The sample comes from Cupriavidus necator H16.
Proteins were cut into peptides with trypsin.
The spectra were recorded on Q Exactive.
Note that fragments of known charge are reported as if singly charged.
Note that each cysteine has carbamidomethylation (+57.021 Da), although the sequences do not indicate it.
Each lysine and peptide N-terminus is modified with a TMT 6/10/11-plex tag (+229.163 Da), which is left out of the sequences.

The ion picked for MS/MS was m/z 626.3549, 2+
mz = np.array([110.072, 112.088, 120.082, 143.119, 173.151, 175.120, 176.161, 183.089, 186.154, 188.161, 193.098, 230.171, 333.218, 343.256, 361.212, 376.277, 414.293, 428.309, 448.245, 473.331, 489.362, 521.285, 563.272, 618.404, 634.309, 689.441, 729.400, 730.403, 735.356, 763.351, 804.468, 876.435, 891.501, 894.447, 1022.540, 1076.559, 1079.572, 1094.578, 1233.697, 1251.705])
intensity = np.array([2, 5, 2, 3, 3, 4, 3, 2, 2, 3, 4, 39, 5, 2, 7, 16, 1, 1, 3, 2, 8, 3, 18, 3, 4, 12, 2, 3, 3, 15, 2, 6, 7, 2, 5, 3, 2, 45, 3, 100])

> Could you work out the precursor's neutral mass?
The value is 1250.695 Da, the product of (m/z − 1.00728) and 2.

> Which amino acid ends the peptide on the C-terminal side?
K, that is, lysine.

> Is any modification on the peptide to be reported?
No modifications to list.

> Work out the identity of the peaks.
376.277 = y1 +K, 489.362 = y2 +I, 618.404 = y3 +E, 689.441 = y4 +A, 804.468 = y5 +D, 891.501 = y6 +S, 361.212 = b1 +M, 448.245 = b2 +S, 563.272 = b3 +D, 634.309 = b4 +A, 763.351 = b5 +E, 876.435 = b6 +I, 333.218 = a1, 735.356 = a5, 1251.705 = precursor, 230.171 = whole tag

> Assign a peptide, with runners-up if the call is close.
MSDAEIK
Reliability: 0.99

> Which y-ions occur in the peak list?
y1, y2, y3, y4, y5 and y6.

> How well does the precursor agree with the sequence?
Calc. m/z 626.3546, error +0.5 ppm.

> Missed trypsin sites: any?
No missed cleavages.

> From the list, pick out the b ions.
b1, b2, b3, b4, b5 and b6.